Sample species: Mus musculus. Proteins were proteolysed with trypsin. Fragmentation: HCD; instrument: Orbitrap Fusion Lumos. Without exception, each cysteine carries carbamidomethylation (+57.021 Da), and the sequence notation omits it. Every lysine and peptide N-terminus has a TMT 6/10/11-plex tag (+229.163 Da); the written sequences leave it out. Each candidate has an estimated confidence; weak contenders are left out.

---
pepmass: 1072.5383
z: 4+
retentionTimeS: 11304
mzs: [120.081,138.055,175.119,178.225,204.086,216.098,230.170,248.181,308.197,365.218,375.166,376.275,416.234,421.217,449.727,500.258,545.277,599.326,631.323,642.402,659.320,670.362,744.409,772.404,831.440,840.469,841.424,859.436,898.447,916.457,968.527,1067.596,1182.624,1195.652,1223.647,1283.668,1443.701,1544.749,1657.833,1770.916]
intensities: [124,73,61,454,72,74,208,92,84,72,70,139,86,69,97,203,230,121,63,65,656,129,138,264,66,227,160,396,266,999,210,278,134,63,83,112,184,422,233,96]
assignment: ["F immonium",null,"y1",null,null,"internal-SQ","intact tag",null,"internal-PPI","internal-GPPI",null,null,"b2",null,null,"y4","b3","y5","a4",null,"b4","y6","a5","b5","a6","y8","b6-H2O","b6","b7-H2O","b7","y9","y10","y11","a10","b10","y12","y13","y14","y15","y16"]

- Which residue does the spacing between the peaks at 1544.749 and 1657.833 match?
  The peaks are 113.084 apart, matching leucine or isoleucine (L/I) with residue mass 113.084.

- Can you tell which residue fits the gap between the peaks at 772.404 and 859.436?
  The two peaks differ by 87.032; this matches serine (S), residue mass 87.032.

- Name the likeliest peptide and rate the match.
  DAENLSGPPIGSFTLIDSEESQLLTCTDVQGLAVSHTR (confident)

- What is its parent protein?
  Ferric-chelate reductase 1 (FRRS1, Q8K385), residues 82 to 119.

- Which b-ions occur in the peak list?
  b2, b3, b4, b5, b6, b7 and b10.